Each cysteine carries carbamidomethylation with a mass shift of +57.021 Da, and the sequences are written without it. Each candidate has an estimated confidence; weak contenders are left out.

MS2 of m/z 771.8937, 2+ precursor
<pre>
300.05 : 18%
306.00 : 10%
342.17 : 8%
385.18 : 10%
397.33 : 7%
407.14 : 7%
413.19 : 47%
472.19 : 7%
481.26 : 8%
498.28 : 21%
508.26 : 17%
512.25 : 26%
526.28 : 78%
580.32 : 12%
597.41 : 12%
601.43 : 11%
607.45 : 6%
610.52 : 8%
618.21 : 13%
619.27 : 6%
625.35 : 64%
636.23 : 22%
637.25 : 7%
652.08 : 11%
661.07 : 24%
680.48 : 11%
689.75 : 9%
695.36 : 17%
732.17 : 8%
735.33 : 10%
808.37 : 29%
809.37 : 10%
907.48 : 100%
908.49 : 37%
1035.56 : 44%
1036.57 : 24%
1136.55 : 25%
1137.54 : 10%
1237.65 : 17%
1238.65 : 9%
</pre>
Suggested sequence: FRIYDLVQTTTGE
Estimated confidence: 99%
Modified residues: none; Precursor mass error: +0.2 ppm; Explained intensity: 51%; Backbone bonds with an ion: 7 of 12; Source protein: Probable phosphatase SPAC5H10.03 (SPAC5H10.03, Q09676); Protein's organism: Schizosaccharomyces pombe; Neutral mass: 1541.773 Da; Stretches of unproven order: F1-Y4, T11-E13
Ions assigned: b7+ at 907.48; b8+ at 1035.56; b7+ isotope at 908.49; b6+ at 808.37; b9+ at 1136.55; b8+ isotope at 1036.57; y6+ at 636.23; b5+ at 695.36; b10+ at 1237.65; y5+ at 508.26; y6-H2O+ at 618.21; b4+ at 580.32; y7+ at 735.33; y3+ at 306.00; b9+ isotope at 1137.54; b6+ isotope at 809.37; b10+ isotope at 1238.65; y4+ at 407.14; y6+ isotope at 637.25

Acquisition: Species of origin: Schizosaccharomyces pombe OY26. Sample details: strain: oy26; material: whole cell lysate; extract: in-gel digest with GluC. Protein digestion was performed with Glu-C. The measurements used LTQ Orbitrap Elite as the mass spectrometer and CID for fragmentation. Fragments were measured at unit resolution, so match them within 0.5 m/z.